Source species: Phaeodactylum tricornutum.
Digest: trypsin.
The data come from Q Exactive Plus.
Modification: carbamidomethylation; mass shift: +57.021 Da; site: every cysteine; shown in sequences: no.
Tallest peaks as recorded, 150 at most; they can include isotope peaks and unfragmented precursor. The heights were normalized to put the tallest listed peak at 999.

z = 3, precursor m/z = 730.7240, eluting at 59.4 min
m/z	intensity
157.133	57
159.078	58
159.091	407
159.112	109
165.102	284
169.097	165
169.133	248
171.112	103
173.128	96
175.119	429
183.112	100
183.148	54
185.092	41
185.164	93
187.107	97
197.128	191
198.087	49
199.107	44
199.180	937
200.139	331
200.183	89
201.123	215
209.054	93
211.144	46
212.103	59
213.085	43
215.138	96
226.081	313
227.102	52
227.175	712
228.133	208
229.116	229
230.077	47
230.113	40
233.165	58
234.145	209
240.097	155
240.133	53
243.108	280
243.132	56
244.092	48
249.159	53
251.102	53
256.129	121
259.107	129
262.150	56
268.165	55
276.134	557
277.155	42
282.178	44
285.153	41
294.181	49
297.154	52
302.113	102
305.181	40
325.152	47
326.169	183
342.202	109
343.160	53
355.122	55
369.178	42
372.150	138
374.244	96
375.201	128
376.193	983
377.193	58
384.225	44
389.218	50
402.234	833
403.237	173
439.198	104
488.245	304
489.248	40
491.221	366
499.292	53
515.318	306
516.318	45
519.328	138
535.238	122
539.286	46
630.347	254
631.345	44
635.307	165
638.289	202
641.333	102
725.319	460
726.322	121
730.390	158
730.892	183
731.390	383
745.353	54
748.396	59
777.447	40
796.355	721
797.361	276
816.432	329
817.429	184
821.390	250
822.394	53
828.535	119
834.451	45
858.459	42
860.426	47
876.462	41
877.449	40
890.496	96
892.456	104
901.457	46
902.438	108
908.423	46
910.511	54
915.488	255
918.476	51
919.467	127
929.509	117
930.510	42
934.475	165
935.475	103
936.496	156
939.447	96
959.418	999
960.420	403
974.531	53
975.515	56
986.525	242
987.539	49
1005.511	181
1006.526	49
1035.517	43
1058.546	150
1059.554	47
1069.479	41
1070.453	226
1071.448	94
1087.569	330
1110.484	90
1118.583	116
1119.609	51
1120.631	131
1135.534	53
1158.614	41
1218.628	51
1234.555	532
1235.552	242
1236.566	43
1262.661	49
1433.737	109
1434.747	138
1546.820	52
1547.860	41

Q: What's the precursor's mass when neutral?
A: Mass (neutral) 2189.150 Da, computed as (m/z − 1.00728) × 3.

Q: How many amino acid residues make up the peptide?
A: Peptide length = 19 residues.

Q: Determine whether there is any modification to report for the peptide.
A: No, nothing to report.

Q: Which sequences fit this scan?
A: NQEIRPPTPVELWDLPASK
Probability: 0.99
Runners-up: none close

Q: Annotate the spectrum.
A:
234.145 → y2 +SK
305.181 → y3 +A
402.234 → y4 +P
515.318 → y5 +L
630.347 → y6 +D
816.432 → y7 +W
929.509 → y8 +L
1058.546 → y9 +E
974.531 → y17(2+)
243.108 → b2 +NQ
372.150 → b3 +E
641.333 → b5 +IR
936.496 → b8 +PPT
384.225 → y4-18
249.159 → y5-18(2+)
1434.747 → y13-18
226.081 → b2-17
355.122 → b3-17
918.476 → b8-18
919.467 → b8-17
934.475 → b16-18(2+)
256.129 → internal PAS
326.169 → internal PVE
342.202 → internal VEL
159.091 → imm. W
403.237 → y4 13C
516.318 → y5 13C
631.345 → y6 13C
817.429 → y7 13C
930.510 → y8 13C
1059.554 → y9 13C

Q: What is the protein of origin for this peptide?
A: Uncharacterized protein (PHATRDRAFT_43348, B7FRY4), residues 133 to 151.

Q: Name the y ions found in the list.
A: y2, y3, y4, y5, y6, y7, y8, y9 and y17.

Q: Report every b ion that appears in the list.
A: b2, b3, b5 and b8.

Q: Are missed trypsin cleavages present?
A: Missed cleavages: none.